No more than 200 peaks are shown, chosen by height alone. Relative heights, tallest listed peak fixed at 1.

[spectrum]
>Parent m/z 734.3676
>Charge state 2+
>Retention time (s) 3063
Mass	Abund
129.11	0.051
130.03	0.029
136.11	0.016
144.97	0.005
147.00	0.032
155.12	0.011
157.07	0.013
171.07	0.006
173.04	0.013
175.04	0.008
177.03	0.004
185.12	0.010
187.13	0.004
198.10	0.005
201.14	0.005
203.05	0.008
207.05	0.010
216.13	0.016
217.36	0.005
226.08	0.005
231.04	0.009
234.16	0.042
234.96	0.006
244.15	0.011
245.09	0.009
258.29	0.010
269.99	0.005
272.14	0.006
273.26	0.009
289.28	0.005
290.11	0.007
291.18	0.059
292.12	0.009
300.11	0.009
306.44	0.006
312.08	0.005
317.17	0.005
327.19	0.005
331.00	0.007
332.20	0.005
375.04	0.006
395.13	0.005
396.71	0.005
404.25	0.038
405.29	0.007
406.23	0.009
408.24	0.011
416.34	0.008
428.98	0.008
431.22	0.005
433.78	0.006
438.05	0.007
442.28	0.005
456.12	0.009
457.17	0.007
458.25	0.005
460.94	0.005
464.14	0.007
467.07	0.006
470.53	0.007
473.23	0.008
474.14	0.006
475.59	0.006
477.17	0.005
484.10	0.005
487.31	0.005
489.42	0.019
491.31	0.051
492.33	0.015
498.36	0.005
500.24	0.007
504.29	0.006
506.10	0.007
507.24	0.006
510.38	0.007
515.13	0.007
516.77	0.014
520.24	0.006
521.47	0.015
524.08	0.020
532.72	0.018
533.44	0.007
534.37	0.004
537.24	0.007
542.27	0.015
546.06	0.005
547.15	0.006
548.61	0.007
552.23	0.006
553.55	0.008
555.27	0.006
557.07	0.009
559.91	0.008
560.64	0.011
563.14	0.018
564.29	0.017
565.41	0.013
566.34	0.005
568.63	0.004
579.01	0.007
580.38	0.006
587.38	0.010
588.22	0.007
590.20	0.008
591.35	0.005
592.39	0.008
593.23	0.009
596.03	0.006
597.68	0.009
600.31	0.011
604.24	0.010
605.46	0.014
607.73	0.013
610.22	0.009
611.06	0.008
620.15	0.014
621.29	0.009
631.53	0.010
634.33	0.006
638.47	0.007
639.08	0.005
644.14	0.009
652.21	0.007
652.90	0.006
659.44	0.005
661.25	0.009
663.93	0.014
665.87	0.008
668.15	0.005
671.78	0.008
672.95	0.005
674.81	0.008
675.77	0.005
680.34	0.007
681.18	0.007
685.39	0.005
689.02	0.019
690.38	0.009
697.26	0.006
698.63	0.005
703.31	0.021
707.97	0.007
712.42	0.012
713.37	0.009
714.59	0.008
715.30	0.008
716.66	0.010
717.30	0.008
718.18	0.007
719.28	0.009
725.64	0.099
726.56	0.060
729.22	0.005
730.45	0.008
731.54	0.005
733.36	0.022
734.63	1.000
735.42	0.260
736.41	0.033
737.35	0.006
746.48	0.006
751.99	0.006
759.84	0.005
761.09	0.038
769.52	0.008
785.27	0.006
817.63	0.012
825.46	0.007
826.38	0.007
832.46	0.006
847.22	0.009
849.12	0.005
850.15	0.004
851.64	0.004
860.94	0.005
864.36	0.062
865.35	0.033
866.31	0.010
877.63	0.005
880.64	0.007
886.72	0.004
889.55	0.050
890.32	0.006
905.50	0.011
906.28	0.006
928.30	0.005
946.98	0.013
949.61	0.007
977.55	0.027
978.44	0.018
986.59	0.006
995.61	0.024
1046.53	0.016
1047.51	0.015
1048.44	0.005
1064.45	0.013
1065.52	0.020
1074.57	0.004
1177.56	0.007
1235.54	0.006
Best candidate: RC[Carbamidomethyl]FVGDEISLGSK
Reliability: very high
Mods: carbamidomethylation on C2
Molecular formula: C62H102N18O21S
Precursor error: +1.3 ppm
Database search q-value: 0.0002
Residues whose order the peaks leave open: R1-C2, D6-E7
What each peak is: 147.00 -> y1, 234.16 -> y2, 291.18 -> y3, 404.25 -> y4, 491.31 -> y5, 604.24 -> y6, 905.50 -> y9, 317.17 -> b2, 464.14 -> b3, 563.14 -> b4, 620.15 -> b5, 864.36 -> b7, 977.55 -> b8, 1064.45 -> b9, 1177.56 -> b10, 216.13 -> y2-H2O, 587.38 -> y6-NH3, 300.11 -> b2-NH3, 717.30 -> b6-H2O, 1046.53 -> b9-H2O, 129.11 -> a1, 592.39 -> a5, 725.64 -> precursor-H2O(2+), 405.29 -> y4 13C, 492.33 -> y5 13C, 865.35 -> b7 13C, 978.44 -> b8 13C

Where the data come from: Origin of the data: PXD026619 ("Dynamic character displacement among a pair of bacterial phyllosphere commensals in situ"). The study covers Rhizobium sp. Leaf68 and Sphingomonas sp. Leaf257. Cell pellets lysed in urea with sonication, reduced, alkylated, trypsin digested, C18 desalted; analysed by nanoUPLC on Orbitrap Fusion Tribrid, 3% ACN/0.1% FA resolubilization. Digestion of the proteins employed trypsin. For these measurements the instrument was Orbitrap Fusion and fragmentation was done by HCD. Expect fragment mass errors of up to 0.5 m/z.